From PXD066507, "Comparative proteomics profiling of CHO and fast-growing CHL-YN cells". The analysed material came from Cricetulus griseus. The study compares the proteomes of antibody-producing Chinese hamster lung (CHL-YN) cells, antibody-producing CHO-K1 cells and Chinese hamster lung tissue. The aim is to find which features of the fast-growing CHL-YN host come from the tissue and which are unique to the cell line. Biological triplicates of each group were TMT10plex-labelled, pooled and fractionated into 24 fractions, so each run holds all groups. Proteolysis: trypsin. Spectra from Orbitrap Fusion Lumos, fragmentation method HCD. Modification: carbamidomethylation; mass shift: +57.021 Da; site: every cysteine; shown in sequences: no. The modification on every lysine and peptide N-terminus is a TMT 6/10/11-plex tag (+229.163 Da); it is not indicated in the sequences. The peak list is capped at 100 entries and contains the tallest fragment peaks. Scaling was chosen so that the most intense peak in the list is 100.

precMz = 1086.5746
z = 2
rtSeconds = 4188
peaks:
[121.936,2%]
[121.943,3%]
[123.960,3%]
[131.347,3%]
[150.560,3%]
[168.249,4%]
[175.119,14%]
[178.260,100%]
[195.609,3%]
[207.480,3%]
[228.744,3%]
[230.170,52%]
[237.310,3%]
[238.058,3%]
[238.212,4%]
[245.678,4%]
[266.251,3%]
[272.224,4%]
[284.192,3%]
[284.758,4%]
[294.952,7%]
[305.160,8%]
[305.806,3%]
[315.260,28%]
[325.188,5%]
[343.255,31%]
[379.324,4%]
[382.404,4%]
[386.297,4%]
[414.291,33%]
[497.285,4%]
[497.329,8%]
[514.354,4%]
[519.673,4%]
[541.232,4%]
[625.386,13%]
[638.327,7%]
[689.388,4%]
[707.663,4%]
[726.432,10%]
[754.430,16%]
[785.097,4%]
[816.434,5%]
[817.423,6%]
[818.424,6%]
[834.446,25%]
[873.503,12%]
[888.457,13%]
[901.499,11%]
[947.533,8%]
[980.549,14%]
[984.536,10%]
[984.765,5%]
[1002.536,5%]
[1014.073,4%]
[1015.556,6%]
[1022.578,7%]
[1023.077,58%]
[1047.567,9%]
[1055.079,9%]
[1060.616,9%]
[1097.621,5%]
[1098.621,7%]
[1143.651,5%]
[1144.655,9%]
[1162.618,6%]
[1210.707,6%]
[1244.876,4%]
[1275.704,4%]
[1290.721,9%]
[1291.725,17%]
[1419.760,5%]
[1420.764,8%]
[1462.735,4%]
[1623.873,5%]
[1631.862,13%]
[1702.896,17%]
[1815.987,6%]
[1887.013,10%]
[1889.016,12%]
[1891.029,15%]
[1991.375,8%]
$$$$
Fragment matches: 175.119 (y1), 230.170 (tag ion), 305.160 (y2-NH3), 315.260 (a1), 325.188 (internal PVGA), 343.255 (b1), 386.297 (a2), 414.291 (b2), 497.329 (b3-CH4SO), 625.386 (b4-CH4SO), 638.327 (y6), 689.388 (b4), 754.430 (b5-CH4SO), 816.434 (y8-H2O), 817.423 (y8-NH3), 818.424 (b5), 834.446 (y8), 901.499 (b6-CH4SO), 947.533 (y9), 1060.616 (y10), 1143.651 (y11-CH4SO), 1290.721 (y12-CH4SO), 1419.760 (y13-CH4SO), 1420.764 (y13-CH4SO iso1)
Best candidate: LAM(ox)QEFM(ox)ILPVGASTFR
Posterior probability: 99%
Modified residues: oxidation on M3 and oxidation on M7 | Elemental formula: C95[13C]4H159N22[15N]O27S2 | Precursor error: +1.1 ppm | Intensity explained: 39% | Backbone bonds with an ion: 9 of 16 | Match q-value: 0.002 | Residues whose order the peaks leave open: M3-Q4, F6-M7, P10-V11, G12-F16